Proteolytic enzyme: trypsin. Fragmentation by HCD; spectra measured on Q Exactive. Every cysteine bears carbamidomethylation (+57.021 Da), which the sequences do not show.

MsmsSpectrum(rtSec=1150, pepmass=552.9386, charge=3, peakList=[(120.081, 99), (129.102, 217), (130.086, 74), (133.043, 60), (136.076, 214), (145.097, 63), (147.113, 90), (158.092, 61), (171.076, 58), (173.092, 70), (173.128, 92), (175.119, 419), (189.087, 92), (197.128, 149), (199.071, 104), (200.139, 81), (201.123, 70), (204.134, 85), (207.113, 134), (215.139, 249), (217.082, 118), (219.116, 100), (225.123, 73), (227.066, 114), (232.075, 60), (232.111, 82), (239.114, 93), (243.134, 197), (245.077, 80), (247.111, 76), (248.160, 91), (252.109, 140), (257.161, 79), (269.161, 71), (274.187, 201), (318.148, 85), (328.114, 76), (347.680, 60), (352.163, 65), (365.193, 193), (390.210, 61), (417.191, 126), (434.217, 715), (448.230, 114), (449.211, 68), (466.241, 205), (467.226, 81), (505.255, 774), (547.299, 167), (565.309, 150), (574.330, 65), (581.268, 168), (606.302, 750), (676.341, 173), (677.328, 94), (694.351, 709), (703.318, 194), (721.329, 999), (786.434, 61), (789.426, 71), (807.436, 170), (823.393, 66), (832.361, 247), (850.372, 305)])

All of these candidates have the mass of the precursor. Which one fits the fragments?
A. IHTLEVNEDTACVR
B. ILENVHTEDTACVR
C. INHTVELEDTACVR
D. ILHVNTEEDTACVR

The answer is C. Matching the b and y ions to the spectrum gives 8 for A, 8 for B, 13 for C and 8 for D.

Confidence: 99%
What each peak is: 133.043 -> Imm-C(cam), 145.097 -> TA-28 internal, 158.092 -> y1-17, 173.092 -> TA internal, 173.128 -> TV-28 internal, 175.119 -> y1, 189.087 -> DT-28 internal, 199.071 -> DT-18 internal, 200.139 -> a2, 201.123 -> TV internal, 215.139 -> EL-28 internal, 217.082 -> DT internal, 225.123 -> EL-18 internal, 227.066 -> ED-18 internal, 232.075 -> AC internal, 239.114 -> HT internal, 243.134 -> EL internal, 245.077 -> ED internal, 252.109 -> NH internal, 257.161 -> y2-17, 274.187 -> y2, 347.680 -> b6^2+, 352.163 -> y6-18^2+, 365.193 -> b3, 417.191 -> y3-17, 434.217 -> y3, 448.230 -> b4-18, 449.211 -> b4-17, 466.241 -> b4, 467.226 -> HTVE internal, 505.255 -> y4, 547.299 -> b5-18, 565.309 -> b5, 606.302 -> y5, 676.341 -> b6-18, 677.328 -> b6-17, 694.351 -> b6, 703.318 -> y6-18, 721.329 -> y6, 789.426 -> b7-18, 807.436 -> b7, 832.361 -> y7-18, 850.372 -> y7